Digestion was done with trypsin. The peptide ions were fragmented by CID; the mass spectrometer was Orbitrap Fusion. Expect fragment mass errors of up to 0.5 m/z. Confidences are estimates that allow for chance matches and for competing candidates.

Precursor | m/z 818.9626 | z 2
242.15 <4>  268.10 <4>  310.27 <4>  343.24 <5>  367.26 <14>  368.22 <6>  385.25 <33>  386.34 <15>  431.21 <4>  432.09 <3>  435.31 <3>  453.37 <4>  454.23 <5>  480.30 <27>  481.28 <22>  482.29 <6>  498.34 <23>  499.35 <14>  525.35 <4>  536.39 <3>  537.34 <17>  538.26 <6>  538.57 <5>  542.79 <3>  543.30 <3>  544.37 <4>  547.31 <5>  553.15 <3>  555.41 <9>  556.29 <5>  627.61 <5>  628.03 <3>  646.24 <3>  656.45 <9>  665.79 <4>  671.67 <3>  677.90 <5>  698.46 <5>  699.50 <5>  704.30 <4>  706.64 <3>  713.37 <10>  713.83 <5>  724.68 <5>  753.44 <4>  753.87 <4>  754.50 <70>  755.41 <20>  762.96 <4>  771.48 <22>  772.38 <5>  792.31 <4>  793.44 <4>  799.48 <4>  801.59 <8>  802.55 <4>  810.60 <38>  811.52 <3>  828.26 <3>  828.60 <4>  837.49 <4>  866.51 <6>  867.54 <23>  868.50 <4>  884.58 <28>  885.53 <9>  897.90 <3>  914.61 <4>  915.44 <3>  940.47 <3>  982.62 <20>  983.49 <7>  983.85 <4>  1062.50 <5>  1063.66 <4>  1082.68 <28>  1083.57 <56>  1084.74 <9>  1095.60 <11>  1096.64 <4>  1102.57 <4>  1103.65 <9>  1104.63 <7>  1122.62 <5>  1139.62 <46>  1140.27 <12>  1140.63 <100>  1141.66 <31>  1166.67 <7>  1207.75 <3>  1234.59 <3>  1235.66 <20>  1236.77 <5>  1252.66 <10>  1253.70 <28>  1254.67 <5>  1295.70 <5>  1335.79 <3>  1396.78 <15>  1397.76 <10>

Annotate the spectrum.
367.26 = b4-H2O or y3-H2O, 385.25 = y3 or b4, 480.30 = b5-H2O or y4-H2O, 498.34 = y4 or b5, 537.34 = b6-H2O, 538.26 = b6-H2O iso1, 555.41 = b6, 698.46 = y6, 713.37 = y14^2, 1082.68 = y10, 1139.62 = y11, 1235.66 = y12-NH3, 1236.77 = y12-NH3 iso1, 1252.66 = y12 or b13, 1335.79 = y13-H2O

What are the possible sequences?
  LVATIGPASEAELPLR - firm